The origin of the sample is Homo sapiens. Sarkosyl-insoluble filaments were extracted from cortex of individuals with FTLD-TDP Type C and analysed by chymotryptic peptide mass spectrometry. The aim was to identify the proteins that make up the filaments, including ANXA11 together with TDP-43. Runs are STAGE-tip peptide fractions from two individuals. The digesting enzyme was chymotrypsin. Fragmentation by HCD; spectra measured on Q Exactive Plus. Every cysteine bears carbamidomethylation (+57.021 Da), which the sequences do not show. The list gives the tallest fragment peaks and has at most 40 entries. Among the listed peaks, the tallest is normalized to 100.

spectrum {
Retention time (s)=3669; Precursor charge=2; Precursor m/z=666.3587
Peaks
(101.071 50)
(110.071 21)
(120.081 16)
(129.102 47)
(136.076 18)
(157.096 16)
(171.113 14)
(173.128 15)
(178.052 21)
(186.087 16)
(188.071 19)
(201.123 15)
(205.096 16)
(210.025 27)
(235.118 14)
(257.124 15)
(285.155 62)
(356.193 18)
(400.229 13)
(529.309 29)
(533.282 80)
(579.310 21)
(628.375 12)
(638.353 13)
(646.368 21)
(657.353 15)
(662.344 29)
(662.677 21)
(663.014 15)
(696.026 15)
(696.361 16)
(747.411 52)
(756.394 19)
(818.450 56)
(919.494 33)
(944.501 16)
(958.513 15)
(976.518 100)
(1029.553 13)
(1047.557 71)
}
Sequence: VGQAGTATLPRNF (prob. 0.99)
PTMs: none | Theoretical neutral mass: 1330.6993 Da | Precursor error: +2.6 ppm | Share of listed intensity explained: 65% | Bond coverage: 8 of 12 | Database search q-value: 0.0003 | Protein match: Catenin delta-1 (CTNND1, O60716) | Measured neutral mass: 1330.703 Da
Fragment matches: 533.282 y4; 646.368 y5; 747.411 y6; 818.450 y7; 919.494 y8; 976.518 y9; 1047.557 y10; 157.096 b2; 285.155 b3; 356.193 b4; 958.513 y9-H2O; 1029.553 y10-H2O; 579.310 y11-H2O(2+); 129.102 a2; 657.353 p-H2O(2+); 186.087 internal GQ; 257.124 internal GQA; 101.071 immonium Q; 120.081 immonium F